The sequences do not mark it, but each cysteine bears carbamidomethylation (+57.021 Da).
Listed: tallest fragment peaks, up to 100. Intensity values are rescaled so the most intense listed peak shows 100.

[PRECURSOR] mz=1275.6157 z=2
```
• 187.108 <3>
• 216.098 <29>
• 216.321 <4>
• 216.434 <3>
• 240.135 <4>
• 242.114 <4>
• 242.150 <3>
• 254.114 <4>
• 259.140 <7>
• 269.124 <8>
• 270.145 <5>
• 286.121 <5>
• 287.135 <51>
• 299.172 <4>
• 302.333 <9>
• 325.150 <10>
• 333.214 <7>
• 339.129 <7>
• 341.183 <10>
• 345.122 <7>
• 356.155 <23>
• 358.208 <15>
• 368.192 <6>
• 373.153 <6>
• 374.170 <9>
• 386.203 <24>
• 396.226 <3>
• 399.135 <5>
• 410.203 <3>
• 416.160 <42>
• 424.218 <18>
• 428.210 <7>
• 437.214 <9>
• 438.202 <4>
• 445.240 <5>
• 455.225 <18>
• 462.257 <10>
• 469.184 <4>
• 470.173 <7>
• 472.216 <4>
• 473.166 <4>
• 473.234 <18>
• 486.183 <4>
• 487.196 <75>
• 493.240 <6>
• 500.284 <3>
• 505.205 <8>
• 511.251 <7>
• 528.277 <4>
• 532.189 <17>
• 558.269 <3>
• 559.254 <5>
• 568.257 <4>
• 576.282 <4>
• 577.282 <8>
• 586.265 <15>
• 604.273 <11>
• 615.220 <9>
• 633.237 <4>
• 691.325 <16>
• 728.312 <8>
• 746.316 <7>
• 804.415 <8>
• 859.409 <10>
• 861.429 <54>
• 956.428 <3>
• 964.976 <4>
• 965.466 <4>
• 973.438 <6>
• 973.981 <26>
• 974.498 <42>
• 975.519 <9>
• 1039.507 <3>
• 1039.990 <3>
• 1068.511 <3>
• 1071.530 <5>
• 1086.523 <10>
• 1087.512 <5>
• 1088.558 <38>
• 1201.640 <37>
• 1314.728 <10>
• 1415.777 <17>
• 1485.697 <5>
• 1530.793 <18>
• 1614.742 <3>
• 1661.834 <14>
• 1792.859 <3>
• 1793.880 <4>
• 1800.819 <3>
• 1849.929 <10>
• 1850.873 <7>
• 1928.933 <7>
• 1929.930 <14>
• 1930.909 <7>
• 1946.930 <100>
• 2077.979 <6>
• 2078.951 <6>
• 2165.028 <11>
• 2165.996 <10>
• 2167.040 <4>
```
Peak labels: 187.108 internal VS; 216.098 b3; 242.150 internal AAV; 259.140 a4; 269.124 b4-H2O; 286.121 internal MPG; 287.135 b4; 299.172 internal GAAV; 333.214 y3; 358.208 a5; 368.192 b5-H2O; 373.153 internal SMPG; 386.203 b5; 445.240 a6; 455.225 b6-H2O; 462.257 y4; 473.234 b6; 532.189 internal PGMMD; 576.282 a7; 577.282 y5; 586.265 b7-H2O; 604.273 b7; 633.237 internal PGMMDT; 691.325 y6; 804.415 y7; 861.429 y8; 964.976 y18-H2O^2; 965.466 y18-NH3^2; 973.981 y18^2; 974.498 y9; 1039.507 y19^2; 1071.530 y10-NH3; 1088.558 y10; 1201.640 y11; 1314.728 y12; 1415.777 y13; 1530.793 y14; 1661.834 y15; 1792.859 y16; 1849.929 y17; 1928.933 y18-H2O; 1929.930 y18-NH3; 1946.930 y18; 2077.979 y19; 2165.028 y20
Possible identities:
* SGAAVSMPGMMDTILNLGLNDESVK, 0.99
Modifications: none
Precursor error: -0.3 ppm
Backbone bonds with an ion: 20 of 24
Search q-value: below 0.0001
From protein: Pyruvate, phosphate dikinase (QR46_0698, A0A132NZX6)
Location: 100-124
Taxon: Giardia duodenalis
Neutral mass: 2549.217 Da
Stretches of unproven order: S1-A3, S23-K25

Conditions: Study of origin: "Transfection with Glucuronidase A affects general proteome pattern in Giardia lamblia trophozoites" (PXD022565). This sample is of Giardia duodenalis assemblage B origin. The sample: strain: WBC6; material: trophozoites; genotype: wild type (untransfected); medium: modified TYI-S-33. Proteolysis: trypsin. The peptide ions were fragmented by HCD; the mass spectrometer was Q Exactive HF.